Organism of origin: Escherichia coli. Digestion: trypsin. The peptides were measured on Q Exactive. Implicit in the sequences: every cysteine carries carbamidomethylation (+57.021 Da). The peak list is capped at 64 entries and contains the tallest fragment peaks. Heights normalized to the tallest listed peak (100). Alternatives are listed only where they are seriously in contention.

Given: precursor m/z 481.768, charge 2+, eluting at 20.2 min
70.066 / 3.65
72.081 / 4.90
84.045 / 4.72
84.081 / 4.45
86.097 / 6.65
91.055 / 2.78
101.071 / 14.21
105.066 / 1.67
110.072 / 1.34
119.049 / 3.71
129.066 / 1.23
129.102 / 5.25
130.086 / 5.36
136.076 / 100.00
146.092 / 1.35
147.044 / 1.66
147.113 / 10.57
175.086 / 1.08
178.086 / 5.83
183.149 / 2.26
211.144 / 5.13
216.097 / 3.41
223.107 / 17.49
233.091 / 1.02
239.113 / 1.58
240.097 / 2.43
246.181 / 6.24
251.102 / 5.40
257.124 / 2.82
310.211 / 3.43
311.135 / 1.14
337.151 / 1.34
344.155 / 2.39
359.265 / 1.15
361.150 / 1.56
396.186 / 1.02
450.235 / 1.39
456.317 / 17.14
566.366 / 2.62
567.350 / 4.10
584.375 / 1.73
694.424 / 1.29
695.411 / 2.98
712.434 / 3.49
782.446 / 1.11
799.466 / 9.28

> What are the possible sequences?
1) YSQQPLVK (prob. 99%)

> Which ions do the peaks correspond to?
70.066 [imm. P] | 72.081 [imm. V] | 84.045 [imm. Q-NH3] | 84.081 [imm. K-NH3] | 86.097 [imm. L/I] | 101.071 [imm. Q] | 129.102 [y(1)-H2O+] | 130.086 [y(1)-NH3+] | 136.076 [imm. Y] | 147.113 [y(1)+] | 183.149 [int PL-CO] | 211.144 [int PL] | 216.097 [int SQ] | 223.107 [a(2)+] | 233.091 [b(2)-H2O+] | 246.181 [y(2)+] | 251.102 [b(2)+] | 257.124 [int QQ] | 310.211 [int PLV] | 344.155 [int SQQ] | 359.265 [y(3)+] | 361.150 [b(3)-H2O+] | 456.317 [y(4)+] | 567.350 [y(5)-NH3+] | 584.375 [y(5)+] | 695.411 [y(6)-NH3+] | 712.434 [y(6)+] | 782.446 [y(7)-NH3+] | 799.466 [y(7)+]

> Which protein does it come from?
Potassium-transporting ATPase KdpC subunit (kdpC, Q8X9G0), residues 162 to 169.

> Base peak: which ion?
At m/z 136.076 the ion is imm. Y, which denotes the immonium ion of tyrosine.

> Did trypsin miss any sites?
None present.

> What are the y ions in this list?
y1, y2, y3, y4, y5, y6 and y7.